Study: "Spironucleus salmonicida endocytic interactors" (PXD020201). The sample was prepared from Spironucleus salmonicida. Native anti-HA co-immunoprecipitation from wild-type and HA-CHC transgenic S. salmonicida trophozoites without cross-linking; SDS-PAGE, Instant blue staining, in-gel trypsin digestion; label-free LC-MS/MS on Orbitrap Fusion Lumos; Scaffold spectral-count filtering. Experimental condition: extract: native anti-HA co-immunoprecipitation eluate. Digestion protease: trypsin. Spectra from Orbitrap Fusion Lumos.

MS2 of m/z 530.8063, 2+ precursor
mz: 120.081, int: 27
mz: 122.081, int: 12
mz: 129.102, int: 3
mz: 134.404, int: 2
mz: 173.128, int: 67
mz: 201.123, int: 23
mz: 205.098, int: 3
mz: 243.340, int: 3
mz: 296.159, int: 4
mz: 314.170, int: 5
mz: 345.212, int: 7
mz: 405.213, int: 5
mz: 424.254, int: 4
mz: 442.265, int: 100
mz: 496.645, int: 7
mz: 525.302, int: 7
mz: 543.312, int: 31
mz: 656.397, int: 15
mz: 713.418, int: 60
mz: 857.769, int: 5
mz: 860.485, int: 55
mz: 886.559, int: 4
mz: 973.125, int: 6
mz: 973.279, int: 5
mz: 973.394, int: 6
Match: SLFGITPPTK
Match confidence: very strong, 99%
Mods: none
Elemental formula: C50H81N11O14
Theoretical neutral mass: 1059.5964 Da
Protein match: Uncharacterized protein (SS50377_16579, V6LIK0)
Taxon: Spironucleus salmonicida
Order not shown by the fragments: S1-L2, P8-K10
Marked peaks:
120.081: imm(F)
129.102: y1-H2O
173.128: a2
201.123: b2
205.098: internal FG
296.159: internal TPP
345.212: y3
405.213: b4
424.254: y4-H2O
442.265: y4
525.302: y5-H2O
543.312: y5
656.397: y6
713.418: y7
860.485: y8